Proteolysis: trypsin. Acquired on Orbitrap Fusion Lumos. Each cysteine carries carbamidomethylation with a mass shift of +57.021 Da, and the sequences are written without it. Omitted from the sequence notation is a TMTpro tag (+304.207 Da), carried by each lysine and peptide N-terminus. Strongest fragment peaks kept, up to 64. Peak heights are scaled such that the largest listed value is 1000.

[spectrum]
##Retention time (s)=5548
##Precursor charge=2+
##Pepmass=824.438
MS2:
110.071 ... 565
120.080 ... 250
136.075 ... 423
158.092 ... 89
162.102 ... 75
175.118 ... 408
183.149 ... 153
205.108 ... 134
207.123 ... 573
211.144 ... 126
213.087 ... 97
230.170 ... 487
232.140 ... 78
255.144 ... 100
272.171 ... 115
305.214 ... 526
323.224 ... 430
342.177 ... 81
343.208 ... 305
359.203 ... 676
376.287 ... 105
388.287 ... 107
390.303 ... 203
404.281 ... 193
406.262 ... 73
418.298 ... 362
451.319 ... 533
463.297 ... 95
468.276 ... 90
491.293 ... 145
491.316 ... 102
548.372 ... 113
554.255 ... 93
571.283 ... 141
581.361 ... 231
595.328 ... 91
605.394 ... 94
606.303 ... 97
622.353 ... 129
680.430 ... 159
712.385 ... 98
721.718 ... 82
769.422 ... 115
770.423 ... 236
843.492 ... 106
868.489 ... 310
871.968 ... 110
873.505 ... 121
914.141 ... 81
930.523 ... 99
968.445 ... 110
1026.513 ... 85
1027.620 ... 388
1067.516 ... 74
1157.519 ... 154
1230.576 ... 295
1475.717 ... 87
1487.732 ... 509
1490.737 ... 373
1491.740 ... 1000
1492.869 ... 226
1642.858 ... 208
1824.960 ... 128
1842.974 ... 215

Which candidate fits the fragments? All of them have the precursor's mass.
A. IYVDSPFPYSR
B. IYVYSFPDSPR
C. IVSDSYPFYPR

Option B. Looking at matched b and y ions, we get 7 for A, 12 for B and 4 for C.

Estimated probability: 99%
Interpreted peaks: y1 = 175.118 | y2 = 272.171 | y3 = 359.203 | y5 = 571.283 | y8 = 968.445 | y9 = 1067.516 | y10 = 1230.576 | b1 = 418.298 | b2 = 581.361 | b3 = 680.430 | b4 = 843.492 | b5 = 930.523 | y1-NH3 = 158.092 | y2-NH3 = 255.144 | y3-NH3 = 342.177 | y5-NH3 = 554.255 | a1 = 390.303 | Imm-F = 120.080 | Imm-Y = 136.075 | cleaved tag = 305.214
Apparently also in the isolation window: VSMFVLGTGDEPPPEKR [z=3] - b2 = 491.316 | b3 = 622.353 | b4 = 769.422 | b5 = 868.489 | y6 = 1027.620